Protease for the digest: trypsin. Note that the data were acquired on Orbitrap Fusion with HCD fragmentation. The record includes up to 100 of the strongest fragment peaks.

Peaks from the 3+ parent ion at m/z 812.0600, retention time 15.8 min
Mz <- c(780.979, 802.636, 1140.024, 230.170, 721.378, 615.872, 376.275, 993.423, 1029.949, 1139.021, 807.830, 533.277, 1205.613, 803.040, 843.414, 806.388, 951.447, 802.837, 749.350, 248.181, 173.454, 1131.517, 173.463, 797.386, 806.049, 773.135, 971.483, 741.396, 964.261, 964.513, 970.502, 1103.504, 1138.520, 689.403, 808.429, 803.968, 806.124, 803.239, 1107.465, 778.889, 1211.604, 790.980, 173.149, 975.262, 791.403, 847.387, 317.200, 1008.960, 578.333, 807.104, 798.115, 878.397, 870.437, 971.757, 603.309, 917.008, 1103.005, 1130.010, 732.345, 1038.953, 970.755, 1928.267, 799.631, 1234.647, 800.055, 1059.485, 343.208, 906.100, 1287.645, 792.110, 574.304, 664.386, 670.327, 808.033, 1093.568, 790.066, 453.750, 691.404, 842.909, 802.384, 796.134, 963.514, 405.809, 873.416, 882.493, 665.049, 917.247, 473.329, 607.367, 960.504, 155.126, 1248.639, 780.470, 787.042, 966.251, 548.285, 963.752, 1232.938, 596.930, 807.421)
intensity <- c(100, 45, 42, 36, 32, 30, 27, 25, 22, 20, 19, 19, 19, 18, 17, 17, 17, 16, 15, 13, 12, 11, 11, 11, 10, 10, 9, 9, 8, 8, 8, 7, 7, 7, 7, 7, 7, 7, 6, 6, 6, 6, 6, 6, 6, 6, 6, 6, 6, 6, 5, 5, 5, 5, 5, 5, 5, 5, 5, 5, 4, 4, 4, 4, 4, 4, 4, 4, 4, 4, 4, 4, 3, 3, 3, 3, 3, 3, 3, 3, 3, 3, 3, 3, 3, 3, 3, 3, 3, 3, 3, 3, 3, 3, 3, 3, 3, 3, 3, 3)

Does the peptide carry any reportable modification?
Yes, record a TMT 6/10/11-plex tag on the N-terminus and a TMT 6/10/11-plex tag on K17.

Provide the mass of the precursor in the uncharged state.
The expression (m/z − 1.00728) × 3 evaluates to 2433.158 Da.

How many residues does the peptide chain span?
It contains 17 residues.

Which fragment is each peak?
| m/z | ion |
|---|---|
| 376.275 | y1 +K[TMT6plex] |
| 578.333 | y3 +SD |
| 741.396 | y4 +Y |
| 870.437 | y5 +E |
| 971.483 | y6 +T |
| 721.378 | y10^2 |
| 778.889 | y11^2 +D |
| 843.414 | y12^2 +E |
| 951.447 | y14^2 +TD |
| 1008.960 | y15^2 +D |
| 1059.485 | y16^2 +T |
| 317.200 | b1 +[TMT6plex]-S |
| 533.277 | b3 +TD |
| 749.350 | b5 +TD |
| 878.397 | b6 +E |
| 993.423 | b7 +D |
| 1107.465 | b8 +N |
| 732.345 | b11^2 +VTR |
| 847.387 | b13^2 +TE |
| 1029.949 | b16^2 +YSD |
| 1211.604 | y8-NH3 |
| 806.049 | precursor-H2O^3 |
| 806.388 | precursor-NH3^3 |
| 230.170 | cleaved tag |

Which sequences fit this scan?
[TMT6plex]-STDTDEDNVTRTEYSDK[TMT6plex]
Confidence: almost certain, 99%

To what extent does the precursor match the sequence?
Using the theoretical m/z of 812.0589, one obtains an error of +1.3 ppm.

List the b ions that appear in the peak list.
b1, b3, b5, b6, b7, b8, b11, b13 and b16.